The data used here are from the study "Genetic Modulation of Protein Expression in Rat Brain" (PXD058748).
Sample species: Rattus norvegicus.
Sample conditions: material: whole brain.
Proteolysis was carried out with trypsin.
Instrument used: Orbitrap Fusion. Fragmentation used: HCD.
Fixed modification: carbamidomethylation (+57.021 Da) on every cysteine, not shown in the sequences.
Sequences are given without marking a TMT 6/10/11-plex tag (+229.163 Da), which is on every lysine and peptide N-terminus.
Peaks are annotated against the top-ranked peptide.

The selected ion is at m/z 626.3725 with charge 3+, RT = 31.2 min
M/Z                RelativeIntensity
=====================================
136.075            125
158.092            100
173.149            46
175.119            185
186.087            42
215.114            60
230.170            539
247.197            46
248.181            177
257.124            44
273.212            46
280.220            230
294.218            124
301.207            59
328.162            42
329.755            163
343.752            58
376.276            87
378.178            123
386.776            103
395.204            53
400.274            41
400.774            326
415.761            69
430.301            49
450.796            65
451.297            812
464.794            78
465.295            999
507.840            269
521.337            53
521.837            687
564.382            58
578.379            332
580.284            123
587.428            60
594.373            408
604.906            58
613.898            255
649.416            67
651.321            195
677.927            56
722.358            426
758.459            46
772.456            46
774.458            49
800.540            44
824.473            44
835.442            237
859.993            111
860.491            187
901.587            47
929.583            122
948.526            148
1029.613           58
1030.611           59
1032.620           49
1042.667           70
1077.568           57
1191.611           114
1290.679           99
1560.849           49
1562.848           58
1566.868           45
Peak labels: {"465.295": "b(4)++", "521.837": "b(5)++", "230.170": "intact tag", "722.358": "y(7)", "578.379": "b(6)++", "400.774": "b(3)++", "613.898": "b(7)++", "835.442": "y(8)", "651.321": "y(6)", "175.119": "y(1)", "948.526": "y(9)", "136.075": "immonium Y", "294.218": "b(1)++", "378.178": "y(3)-NH3", "580.284": "y(5)", "929.583": "b(4)", "1191.611": "y(11)", "158.092": "y(1)-NH3", "1290.679": "y(12)", "1042.667": "b(5)", "649.416": "b(8)++", "215.114": "y(2)-NH3", "587.428": "b(1)", "343.752": "b(2)++", "1077.568": "y(10)", "677.927": "b(9)++", "395.204": "y(3)", "901.587": "a(4)", "800.540": "b(3)", "257.124": "int. AGQ", "328.162": "int. AAGQ", "186.087": "int. GQ"}
Candidate peptides:
1. KVNELIAAGQYGR | very high, 99%
Mods: only the fixed ones
Molecular formula: C78[13C]8H143N21[15N]2O23
Calculated mass: 1876.0936 Da
Error: +1.1 ppm
Explained intensity: 62%
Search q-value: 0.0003
From protein: Large ribosomal subunit protein bL21m (Mrpl21, A0A8I5ZYV7)
Position in protein: 189-201
Observed mass: 1876.096 Da
Order not fixed by the main ion series: Y11-G12